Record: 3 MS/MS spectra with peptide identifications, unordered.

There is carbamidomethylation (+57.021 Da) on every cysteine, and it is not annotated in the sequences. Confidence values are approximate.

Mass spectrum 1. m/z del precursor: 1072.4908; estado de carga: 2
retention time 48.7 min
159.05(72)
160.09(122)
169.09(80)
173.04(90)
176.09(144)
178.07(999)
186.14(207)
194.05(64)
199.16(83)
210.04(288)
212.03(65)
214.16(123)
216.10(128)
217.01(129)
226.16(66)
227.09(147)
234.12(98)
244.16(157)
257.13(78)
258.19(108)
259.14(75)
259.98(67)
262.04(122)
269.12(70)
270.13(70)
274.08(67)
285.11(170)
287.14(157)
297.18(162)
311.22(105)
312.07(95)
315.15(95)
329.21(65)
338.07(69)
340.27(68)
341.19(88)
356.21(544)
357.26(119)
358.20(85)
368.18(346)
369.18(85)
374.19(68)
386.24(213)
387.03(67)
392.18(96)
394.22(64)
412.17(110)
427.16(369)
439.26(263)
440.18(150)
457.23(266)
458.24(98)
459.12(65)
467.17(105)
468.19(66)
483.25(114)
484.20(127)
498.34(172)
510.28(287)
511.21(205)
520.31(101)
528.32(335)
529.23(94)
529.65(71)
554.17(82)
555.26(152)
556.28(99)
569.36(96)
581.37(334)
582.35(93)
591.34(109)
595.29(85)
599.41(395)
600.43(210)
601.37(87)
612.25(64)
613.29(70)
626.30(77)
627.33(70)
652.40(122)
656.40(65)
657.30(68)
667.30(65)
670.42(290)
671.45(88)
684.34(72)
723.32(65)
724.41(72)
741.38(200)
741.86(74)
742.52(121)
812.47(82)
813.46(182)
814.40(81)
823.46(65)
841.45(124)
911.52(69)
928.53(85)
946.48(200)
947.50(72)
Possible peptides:
1) TAAAAAAAAAAEQEPEEAGATGQS (prob. 99%)
Elemental formula: C86H138N26O38
Intensity explained: 38%
Cleavages seen: 15 of 23
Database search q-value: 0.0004
Fragment assignments:
| m/z | ion |
|---|---|
| 234.12 | y2 |
| 392.18 | y4 |
| 520.31 | y6 |
| 591.34 | y7 |
| 946.48 | y10 |
| 173.04 | b2 |
| 244.16 | b3 |
| 315.15 | b4 |
| 386.24 | b5 |
| 457.23 | b6 |
| 528.32 | b7 |
| 599.41 | b8 |
| 670.42 | b9 |
| 741.38 | b10 |
| 812.47 | b11 |
| 274.08 | y3-NH3 |
| 374.19 | y4-H2O |
| 226.16 | b3-H2O |
| 297.18 | b4-H2O |
| 368.18 | b5-H2O |
| 439.26 | b6-H2O |
| 510.28 | b7-H2O |
| 581.37 | b8-H2O |
| 652.40 | b9-H2O |
| 723.32 | b10-H2O |
| 724.41 | b10-NH3 |
| 216.10 | a3 or y2-H2O |
| 369.18 | b5-H2O M+1 |
| 458.24 | b6 M+1 |
| 529.23 | b7 M+1 |
| 582.35 | b8-H2O M+1 |
| 671.45 | b9 M+1 |
| 947.50 | y10 M+1 |

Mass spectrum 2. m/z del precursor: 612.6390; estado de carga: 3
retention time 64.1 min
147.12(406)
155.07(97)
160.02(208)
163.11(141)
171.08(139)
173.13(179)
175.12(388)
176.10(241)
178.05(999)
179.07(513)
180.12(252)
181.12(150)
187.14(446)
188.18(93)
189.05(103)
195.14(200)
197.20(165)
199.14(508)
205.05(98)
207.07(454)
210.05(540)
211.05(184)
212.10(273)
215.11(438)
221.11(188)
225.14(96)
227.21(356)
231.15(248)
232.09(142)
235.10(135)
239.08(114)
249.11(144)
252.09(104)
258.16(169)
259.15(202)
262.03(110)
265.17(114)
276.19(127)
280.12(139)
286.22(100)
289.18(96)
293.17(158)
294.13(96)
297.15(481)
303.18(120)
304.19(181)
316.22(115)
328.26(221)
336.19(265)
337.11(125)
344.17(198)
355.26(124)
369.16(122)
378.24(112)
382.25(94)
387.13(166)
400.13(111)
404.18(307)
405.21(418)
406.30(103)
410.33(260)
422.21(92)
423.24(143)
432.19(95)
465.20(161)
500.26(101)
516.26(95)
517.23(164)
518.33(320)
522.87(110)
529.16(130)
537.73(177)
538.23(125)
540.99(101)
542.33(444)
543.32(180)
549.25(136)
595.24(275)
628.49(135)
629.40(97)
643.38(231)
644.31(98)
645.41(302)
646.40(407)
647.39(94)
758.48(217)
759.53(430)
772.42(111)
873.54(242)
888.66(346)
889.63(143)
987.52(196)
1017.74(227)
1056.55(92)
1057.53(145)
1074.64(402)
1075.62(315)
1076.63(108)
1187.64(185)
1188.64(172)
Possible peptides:
1) SSFTILLSNTETHEEK (prob. 99%)
Elemental formula: C79H126N20O30
Intensity explained: 25%
Cleavages seen: 12 of 15
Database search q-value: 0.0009
Fragment assignments:
| m/z | ion |
|---|---|
| 147.12 | y1 |
| 276.19 | y2 |
| 405.21 | y3 |
| 542.33 | y4 |
| 643.38 | y5 |
| 772.42 | y6 |
| 873.54 | y7 |
| 987.52 | y8 |
| 1074.64 | y9 |
| 537.73 | y9²⁺ |
| 1187.64 | y10 |
| 175.12 | b2 |
| 423.24 | b4 |
| 258.16 | y2-H2O |
| 259.15 | y2-NH3 |
| 304.19 | b3-H2O |
| 518.33 | b5-H2O |
| 406.30 | y3 M+1 |
| 543.32 | y4 M+1 |
| 644.31 | y5 M+1 |
| 1075.62 | y9 M+1 |
| 1188.64 | y10 M+1 |

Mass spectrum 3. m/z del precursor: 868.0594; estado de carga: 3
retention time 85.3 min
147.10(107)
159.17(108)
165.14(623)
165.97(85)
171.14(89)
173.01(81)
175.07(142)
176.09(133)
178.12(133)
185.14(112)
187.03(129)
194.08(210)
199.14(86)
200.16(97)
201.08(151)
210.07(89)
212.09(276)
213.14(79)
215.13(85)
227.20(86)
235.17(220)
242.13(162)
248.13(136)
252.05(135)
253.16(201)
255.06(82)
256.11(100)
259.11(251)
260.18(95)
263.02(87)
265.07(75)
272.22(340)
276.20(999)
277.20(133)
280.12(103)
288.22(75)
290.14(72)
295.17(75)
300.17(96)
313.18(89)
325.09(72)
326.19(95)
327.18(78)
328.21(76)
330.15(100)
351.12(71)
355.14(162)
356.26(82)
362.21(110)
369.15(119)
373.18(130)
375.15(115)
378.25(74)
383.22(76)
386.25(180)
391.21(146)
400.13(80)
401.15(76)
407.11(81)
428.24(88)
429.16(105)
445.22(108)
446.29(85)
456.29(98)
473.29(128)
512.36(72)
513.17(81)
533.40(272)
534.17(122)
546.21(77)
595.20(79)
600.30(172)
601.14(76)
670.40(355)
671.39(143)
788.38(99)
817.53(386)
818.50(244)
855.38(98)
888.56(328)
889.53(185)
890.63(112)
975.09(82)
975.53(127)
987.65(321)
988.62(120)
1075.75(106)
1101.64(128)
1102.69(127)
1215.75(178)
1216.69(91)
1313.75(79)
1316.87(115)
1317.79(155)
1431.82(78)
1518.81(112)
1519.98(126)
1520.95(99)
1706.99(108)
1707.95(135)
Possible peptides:
1) FQVDFQMGMSDTNNVAFHFNPR (prob. 99%)
Elemental formula: C115H164N32O34S2
Intensity explained: 39%
Cleavages seen: 17 of 21
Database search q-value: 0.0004
Fragment assignments:
| m/z | ion |
|---|---|
| 175.07 | y1 |
| 272.22 | y2 |
| 386.25 | y3 |
| 533.40 | y4 |
| 670.40 | y5 |
| 817.53 | y6 |
| 888.56 | y7 |
| 987.65 | y8 |
| 1101.64 | y9 |
| 1215.75 | y10 |
| 1316.87 | y11 |
| 1431.82 | y12 |
| 1518.81 | y13 |
| 1706.99 | y15 |
| 276.20 | b2 |
| 375.15 | b3 |
| 383.22 | b6²⁺ |
| 473.29 | b4-NH3 |
| 248.13 | a2 |
| 671.39 | y5 M+1 |
| 818.50 | y6 M+1 |
| 889.53 | y7 M+1 |
| 988.62 | y8 M+1 |
| 1216.69 | y10 M+1 |
| 1519.98 | y13 M+1 |
| 1707.95 | y15 M+1 |

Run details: Digestion was done with trypsin. Spectra were acquired by HCD fragmentation. Fragment m/z values are accurate only to about 0.5.